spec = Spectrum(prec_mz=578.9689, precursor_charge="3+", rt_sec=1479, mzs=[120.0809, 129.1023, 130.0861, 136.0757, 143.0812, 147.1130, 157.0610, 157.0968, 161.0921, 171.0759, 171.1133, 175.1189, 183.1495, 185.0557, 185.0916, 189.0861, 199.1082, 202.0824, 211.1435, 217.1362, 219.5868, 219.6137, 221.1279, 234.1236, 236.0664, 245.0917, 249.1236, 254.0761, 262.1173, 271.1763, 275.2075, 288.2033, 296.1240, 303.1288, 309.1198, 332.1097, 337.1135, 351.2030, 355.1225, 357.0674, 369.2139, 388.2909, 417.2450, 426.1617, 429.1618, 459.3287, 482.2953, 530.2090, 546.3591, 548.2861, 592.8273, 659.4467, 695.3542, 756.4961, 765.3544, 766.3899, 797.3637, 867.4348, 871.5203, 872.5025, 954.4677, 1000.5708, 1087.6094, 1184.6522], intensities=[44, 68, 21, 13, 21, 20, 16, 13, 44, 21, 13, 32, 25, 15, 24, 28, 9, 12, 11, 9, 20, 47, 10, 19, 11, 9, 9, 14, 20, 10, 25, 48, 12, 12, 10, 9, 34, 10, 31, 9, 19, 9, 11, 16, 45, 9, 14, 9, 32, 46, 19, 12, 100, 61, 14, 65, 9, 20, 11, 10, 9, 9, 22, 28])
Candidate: TSNFTPSEDPLSAIKK
How sure: 99%
Alternative assignments: none found
Mass error: +0.7 ppm; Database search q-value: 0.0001; Source protein: SCF-associated factor 1 (SAF1, P38352); Position in protein: 165-180; Organism: Saccharomyces cerevisiae; Precursor neutral mass: 1733.885 Da
What each peak is: 120.0809 F immonium; 129.1023 y1-H2O; 130.0861 y1-NH3; 147.1130 y1; 161.0921 a2; 171.0759 b2-H2O; 189.0861 b2; 275.2075 y2; 303.1288 b3; 332.1097 internal-SED; 369.2139 internal-PLSA; 388.2909 y3; 429.1618 internal-PSED; 459.3287 y4; 482.2953 internal-PLSAI; 546.3591 y5; 592.8273 y11²⁺; 659.4467 y6; 756.4961 y7; 871.5203 y8; 1000.5708 y9; 1087.6094 y10; 1184.6522 y11

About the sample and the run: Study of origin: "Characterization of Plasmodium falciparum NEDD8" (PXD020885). The specimen is from Saccharomyces cerevisiae. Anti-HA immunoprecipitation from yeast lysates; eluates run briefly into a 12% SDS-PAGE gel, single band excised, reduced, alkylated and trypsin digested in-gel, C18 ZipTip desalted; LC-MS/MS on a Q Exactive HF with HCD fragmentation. Recorded for this sample: strain: BY4741; material: anti-HA immunoprecipitate of cell lysate; genotype: rub1 deletion expressing HA-tagged P. falciparum NEDD8; treatment: anti-HA immunoprecipitation; medium: YPD; extract: in-gel tryptic digest. Proteolytic enzyme: trypsin. These are HCD spectra acquired on Q Exactive HF.